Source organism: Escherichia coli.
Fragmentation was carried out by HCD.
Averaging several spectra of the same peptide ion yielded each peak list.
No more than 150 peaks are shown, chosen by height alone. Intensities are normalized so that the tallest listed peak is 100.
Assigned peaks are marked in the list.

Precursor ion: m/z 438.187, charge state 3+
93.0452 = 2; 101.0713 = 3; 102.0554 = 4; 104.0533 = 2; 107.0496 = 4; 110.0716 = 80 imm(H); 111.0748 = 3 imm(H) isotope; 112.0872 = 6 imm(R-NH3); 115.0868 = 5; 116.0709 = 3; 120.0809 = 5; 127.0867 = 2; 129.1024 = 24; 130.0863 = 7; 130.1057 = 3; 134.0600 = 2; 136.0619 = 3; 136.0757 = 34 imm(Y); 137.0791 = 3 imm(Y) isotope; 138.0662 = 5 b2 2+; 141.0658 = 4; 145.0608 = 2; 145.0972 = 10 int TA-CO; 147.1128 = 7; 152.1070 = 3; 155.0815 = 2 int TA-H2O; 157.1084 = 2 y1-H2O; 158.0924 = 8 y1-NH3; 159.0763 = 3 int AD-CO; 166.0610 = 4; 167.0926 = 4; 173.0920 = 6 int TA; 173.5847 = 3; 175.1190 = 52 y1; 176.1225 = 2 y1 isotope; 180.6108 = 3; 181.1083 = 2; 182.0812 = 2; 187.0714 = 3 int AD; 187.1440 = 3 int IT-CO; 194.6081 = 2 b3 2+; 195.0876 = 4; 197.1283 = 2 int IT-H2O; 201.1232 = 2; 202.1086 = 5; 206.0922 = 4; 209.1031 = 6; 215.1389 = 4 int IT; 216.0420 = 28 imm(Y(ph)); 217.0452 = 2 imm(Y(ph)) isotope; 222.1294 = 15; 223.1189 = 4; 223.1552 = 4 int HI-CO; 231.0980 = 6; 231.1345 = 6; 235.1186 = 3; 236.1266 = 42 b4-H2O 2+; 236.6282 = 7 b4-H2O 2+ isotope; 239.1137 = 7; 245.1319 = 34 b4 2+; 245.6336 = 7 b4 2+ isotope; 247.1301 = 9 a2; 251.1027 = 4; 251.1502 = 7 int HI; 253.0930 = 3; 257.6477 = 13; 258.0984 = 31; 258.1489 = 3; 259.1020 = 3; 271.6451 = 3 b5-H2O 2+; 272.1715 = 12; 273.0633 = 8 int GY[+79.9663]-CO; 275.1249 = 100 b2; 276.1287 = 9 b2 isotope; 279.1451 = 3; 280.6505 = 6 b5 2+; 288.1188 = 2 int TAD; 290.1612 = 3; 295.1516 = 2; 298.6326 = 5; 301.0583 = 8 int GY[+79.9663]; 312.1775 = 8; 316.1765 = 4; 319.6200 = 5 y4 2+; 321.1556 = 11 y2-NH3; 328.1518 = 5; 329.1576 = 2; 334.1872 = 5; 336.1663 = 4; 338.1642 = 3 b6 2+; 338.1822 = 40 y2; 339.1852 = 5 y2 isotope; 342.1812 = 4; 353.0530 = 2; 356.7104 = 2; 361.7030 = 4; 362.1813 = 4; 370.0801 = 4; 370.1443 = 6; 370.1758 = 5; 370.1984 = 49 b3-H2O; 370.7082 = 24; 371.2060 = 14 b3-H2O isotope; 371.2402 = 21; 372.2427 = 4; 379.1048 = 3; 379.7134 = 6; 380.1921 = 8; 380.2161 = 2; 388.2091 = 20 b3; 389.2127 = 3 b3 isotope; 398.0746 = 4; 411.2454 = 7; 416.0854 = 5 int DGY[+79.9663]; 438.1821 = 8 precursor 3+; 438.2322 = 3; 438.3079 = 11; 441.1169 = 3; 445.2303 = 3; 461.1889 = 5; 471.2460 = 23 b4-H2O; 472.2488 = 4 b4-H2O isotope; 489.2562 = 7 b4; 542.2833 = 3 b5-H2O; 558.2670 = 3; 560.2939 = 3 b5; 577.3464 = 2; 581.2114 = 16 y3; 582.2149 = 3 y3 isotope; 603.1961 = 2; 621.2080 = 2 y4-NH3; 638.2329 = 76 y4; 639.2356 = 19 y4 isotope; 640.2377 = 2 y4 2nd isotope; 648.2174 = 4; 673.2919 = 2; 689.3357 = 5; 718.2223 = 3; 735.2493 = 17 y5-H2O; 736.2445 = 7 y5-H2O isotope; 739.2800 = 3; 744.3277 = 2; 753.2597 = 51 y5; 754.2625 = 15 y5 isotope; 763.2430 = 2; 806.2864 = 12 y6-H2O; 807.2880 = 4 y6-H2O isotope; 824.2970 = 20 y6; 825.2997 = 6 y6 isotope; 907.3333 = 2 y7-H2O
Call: HHITADGY[+79.9663]YR
Estimated probability: 98%
Modifications: phosphorylation on Y8
Matched intensity: 69%
Cleavages seen: 8 of 9
Residues whose order the peaks leave open: none